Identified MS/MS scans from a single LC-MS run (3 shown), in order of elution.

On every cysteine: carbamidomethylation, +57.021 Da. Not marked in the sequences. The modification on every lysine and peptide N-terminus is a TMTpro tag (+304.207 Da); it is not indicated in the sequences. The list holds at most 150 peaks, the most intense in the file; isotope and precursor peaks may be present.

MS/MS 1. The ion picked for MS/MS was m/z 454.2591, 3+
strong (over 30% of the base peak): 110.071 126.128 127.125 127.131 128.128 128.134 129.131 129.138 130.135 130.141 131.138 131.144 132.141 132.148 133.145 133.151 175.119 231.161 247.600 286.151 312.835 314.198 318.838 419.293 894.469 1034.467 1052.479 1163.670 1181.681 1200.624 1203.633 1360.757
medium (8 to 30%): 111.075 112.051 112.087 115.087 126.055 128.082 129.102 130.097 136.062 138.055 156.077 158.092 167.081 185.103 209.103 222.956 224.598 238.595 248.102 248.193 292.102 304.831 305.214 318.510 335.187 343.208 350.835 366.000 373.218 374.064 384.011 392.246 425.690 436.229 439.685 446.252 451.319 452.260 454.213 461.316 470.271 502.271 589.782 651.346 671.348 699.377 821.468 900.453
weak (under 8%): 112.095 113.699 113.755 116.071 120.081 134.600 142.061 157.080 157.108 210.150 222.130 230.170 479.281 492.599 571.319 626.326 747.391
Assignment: RGQSSAPPTR - probable, 90%
Protein's organism: Rattus norvegicus
Assigned peaks: 175.12 [y1]; 133.15 [reporter]; 127.13 [reporter]; 128.13 [reporter]; 129.14 [reporter]; 132.14 [reporter]; 130.14 [reporter]; 128.13 [reporter]; 129.13 [reporter]; 131.14 [reporter]; 1360.76 [p]; 131.14 [reporter]; 126.13 [reporter]; 132.15 [reporter]; 133.15 [reporter]; 130.14 [reporter]; 127.13 [reporter]; 231.16 [b1^2+]; 446.25 [b6^2+]; 112.09 [imm(R-17)]; 305.21 [tag ion]; 158.09 [y1-17]; 470.27 [y4]; 373.22 [y3]; 452.26 [y4-18]; 461.32 [b1]; 900.45 [y9]; 157.11 [y1-18]

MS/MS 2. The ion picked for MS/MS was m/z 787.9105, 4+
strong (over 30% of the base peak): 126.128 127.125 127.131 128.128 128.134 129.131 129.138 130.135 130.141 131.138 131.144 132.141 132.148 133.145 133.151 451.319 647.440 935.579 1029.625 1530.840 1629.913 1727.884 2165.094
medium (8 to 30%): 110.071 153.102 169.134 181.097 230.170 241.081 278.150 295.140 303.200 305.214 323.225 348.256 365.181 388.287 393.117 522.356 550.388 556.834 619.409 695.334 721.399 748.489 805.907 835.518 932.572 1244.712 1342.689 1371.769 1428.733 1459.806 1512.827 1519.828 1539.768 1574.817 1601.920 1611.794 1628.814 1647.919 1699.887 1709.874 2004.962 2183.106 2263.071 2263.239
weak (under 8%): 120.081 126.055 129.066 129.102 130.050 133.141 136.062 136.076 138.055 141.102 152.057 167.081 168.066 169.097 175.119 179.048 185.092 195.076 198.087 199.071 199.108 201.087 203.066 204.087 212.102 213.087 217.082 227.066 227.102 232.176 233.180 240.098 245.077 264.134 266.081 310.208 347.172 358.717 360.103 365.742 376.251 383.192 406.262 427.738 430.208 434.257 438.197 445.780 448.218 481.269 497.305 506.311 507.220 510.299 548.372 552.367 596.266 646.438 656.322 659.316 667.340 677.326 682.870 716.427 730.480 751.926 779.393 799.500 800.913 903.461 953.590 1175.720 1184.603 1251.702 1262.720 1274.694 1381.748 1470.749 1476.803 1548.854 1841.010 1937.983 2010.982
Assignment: EKS(ph)PPDQSAVPNT(ph)PPSTPVK - secure, 98%
Protein's organism: Rattus norvegicus
Assigned peaks: 647.44 [y3]; 1029.63 [y7]; 935.58 [b3-98]; 451.32 [y1]; 1629.91 [b10-98]; 132.15 [reporter]; 130.14 [reporter]; 1727.88 [b10]; 132.14 [reporter]; 127.13 [reporter]; 133.15 [reporter]; 129.14 [reporter]; 1530.84 [b9-98]; 128.13 [reporter]; 131.14 [reporter]; 133.15 [reporter]; 130.14 [reporter]; 127.13 [reporter]; 128.13 [reporter]; 131.14 [reporter]; 129.13 [reporter]; 126.13 [reporter]; 932.57 [y6]; 1628.81 [b9]; 1244.71 [b6-98]; 1459.81 [b8-98]; 305.21 [tag ion]; 805.91 [b9-18^2+]; 1342.69 [b6]; 748.49 [y4]; 556.83 [y8-98^2+]; 1539.77 [b8-18]; 835.52 [y5]; 550.39 [y2]; 181.10 [internal TP-18]; 1611.79 [b9-17]; 1699.89 [a10]; 393.12 [internal PNT(ph)]; 1709.87 [b10-18]; 1574.82 [y12-17]; 212.10 [internal PN]; 1841.01 [b12-98]; 213.09 [internal PD]; 1470.75 [b7]; 383.19 [internal PPST]; 434.26 [b1]; 167.08 [internal PS-18]; 779.39 [b8^2+]; 199.11 [internal TP]; 596.27 [internal PPDQSA]; 406.26 [a1]; 365.74 [y4-18^2+]; 506.31 [y7-18^2+]; 730.48 [y4-18]; 185.09 [internal PS]; 133.14 [reporter]; 438.20 [internal PPDQ]

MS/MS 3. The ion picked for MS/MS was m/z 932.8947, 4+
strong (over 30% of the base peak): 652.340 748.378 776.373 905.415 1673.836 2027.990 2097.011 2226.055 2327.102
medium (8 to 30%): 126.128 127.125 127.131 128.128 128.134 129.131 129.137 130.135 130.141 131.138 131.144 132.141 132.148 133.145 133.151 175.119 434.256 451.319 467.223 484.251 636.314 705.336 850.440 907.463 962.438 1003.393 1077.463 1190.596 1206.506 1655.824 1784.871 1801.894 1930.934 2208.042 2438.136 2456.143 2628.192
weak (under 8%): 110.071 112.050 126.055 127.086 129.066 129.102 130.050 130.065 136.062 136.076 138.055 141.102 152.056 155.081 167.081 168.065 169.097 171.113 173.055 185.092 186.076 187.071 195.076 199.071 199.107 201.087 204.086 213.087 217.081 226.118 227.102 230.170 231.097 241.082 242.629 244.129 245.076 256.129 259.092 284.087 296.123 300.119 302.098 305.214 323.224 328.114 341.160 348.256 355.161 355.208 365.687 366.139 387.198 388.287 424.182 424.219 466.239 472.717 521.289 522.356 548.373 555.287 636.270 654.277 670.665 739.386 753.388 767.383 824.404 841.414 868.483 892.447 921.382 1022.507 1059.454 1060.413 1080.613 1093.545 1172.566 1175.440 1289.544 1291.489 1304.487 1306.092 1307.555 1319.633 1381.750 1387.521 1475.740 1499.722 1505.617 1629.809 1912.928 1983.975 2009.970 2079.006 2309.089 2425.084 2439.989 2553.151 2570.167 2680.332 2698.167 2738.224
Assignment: ESDS(ph)AEGDETES(ph)PEQPTREPWGPTPAPPDR - secure, 99%
Protein's organism: Rattus norvegicus
Assigned peaks: 1673.84 [y15]; 652.34 [y6]; 2027.99 [y18]; 776.37 [b5-98]; 2226.06 [y20-98]; 2327.10 [y21-98]; 905.42 [b6-98]; 2097.01 [y19-98]; 1801.89 [y16]; 2628.19 [y24-98]; 705.34 [b4-98]; 907.46 [y9]; 484.25 [y4]; 133.15 [reporter]; 175.12 [y1]; 850.44 [y8]; 1077.46 [b8-98]; 128.13 [reporter]; 127.13 [reporter]; 1190.60 [y11]; 2456.14 [y22-98]; 131.14 [reporter]; 129.13 [reporter]; 1784.87 [y16-17]; 129.14 [reporter]; 132.14 [reporter]; 128.13 [reporter]; 130.14 [reporter]; 126.13 [reporter]; 434.26 [b1]; 132.15 [reporter]; 127.13 [reporter]; 130.14 [reporter]; 1003.39 [b6]; 133.15 [reporter]; 636.31 [b3]; 131.14 [reporter]; 962.44 [b7-98]; 1930.93 [y17]; 467.22 [y4-17]; 1655.82 [y15-18]; 1206.51 [b9-98]; 305.21 [tag ion]; 1175.44 [b8]; 242.63 [y4^2+]; 199.11 [internal PT]; 2009.97 [y18-18]; 753.39 [y7]; 521.29 [b2]; 1093.55 [y10]; 555.29 [y5]; 227.10 [internal PE]; 1475.74 [y13]; 1912.93 [y17-18]; 302.10 [internal EGD]; 155.08 [internal GP]; 169.10 [internal PA]; 171.11 [internal PT-28]; 141.10 [internal PA-28]; 213.09 [internal PD]; 892.45 [y16-18^2+]; 284.09 [internal EGD-18]; 245.08 [internal DE]; 355.16 [internal PEQ]; 1319.63 [y12]; 256.13 [internal GPT]; 217.08 [internal DE-28]; 231.10 [internal ET]; 767.38 [internal PTREPW]; 201.09 [internal AE]; 2425.08 [y21]; 1060.41 [b7]; 226.12 [internal QP]; 1304.49 [b9]; 173.06 [internal GD]; 1307.56 [b10-98]; 341.16 [internal PWG]; 185.09 [internal PD-28]; 1387.52 [b10-18]; 466.24 [y4-18]; 127.09 [internal GP-28]; 387.20 [y3]; 355.21 [internal PTR]; 187.07 [internal EG]

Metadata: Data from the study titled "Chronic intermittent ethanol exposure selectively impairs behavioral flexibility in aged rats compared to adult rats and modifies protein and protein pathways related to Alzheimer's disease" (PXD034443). Organism: Rattus norvegicus. Experimental condition: material: hippocampus; time: aged (70 weeks old at start); extract: phosphopeptide enrichment; tmt mix: ethanol gavage and water gavage rats; fraction: 11. The proteins were cleaved with trypsin. MS/MS acquired on Q Exactive HF.